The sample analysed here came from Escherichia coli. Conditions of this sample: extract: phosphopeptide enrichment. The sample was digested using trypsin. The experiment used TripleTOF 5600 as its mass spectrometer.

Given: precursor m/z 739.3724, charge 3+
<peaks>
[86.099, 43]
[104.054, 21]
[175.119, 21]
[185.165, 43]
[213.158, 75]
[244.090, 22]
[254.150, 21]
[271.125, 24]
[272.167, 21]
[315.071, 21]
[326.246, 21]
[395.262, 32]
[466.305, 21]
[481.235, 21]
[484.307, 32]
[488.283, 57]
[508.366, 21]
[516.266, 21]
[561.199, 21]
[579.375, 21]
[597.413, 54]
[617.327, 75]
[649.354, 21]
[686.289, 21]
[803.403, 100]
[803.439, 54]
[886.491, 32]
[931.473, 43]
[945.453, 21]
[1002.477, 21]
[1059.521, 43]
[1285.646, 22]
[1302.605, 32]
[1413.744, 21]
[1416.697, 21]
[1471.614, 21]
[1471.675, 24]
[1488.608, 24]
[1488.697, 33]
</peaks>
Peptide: VLIASIMGENEQQWEELAR (almost certain)
Backbone bonds with an ion: 10 of 18
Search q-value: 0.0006
From protein: NAD-dependent dihydropyrimidine dehydrogenase subunit PreA (preA, Q8X643)
Protein's organism: Escherichia coli
Annotation: 86.099 [Imm-L/I], 104.054 [Imm-M], 175.119 [y1], 185.165 [a2], 213.158 [b2], 326.246 [b3], 466.305 [b5-H2O], 484.307 [b5], 488.283 [y4], 617.327 [y5], 803.403 [y6], 931.473 [y7], 1002.477 [y17++], 1059.521 [y8], 1285.646 [b12], 1302.605 [y10]